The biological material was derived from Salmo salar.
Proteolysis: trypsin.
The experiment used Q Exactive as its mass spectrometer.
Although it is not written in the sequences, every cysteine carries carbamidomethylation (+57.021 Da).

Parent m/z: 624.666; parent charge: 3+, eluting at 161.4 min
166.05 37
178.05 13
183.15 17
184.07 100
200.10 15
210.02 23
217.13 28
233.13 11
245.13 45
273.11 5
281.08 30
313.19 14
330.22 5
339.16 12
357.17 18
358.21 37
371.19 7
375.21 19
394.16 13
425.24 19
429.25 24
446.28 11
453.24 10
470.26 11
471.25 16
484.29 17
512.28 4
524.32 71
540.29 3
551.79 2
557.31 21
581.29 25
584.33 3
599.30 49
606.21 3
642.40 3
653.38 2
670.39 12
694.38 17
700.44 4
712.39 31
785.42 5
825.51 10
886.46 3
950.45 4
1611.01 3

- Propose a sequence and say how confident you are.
  QIDIEIPIPFIAQLDM(ox) - high

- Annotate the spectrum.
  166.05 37 y1+
178.05 13 none
183.15 17 none
184.07 100 none
200.10 15 none
210.02 23 none
217.13 28 none
233.13 11 none
245.13 45 none
273.11 5 none
281.08 30 y2+
313.19 14 internal-IAQ
330.22 5 none
339.16 12 b3-H2O+
357.17 18 b3+
358.21 37 internal-IPF
371.19 7 none
375.21 19 none
394.16 13 y3+
425.24 19 none
429.25 24 internal-PFIA
446.28 11 none
453.24 10 b4-NH3+
470.26 11 b4+
471.25 16 internal-IDIE
484.29 17 none
512.28 4 none
524.32 71 none
540.29 3 none
551.79 2 none
557.31 21 internal-PFIAQ
581.29 25 b5-H2O+
584.33 3 none
599.30 49 b5+
606.21 3 none
642.40 3 none
653.38 2 none
670.39 12 internal-PFIAQL
694.38 17 b6-H2O+
700.44 4 none
712.39 31 b6+
785.42 5 none
825.51 10 none
886.46 3 y8-CH4SO+
950.45 4 none
1611.01 3 none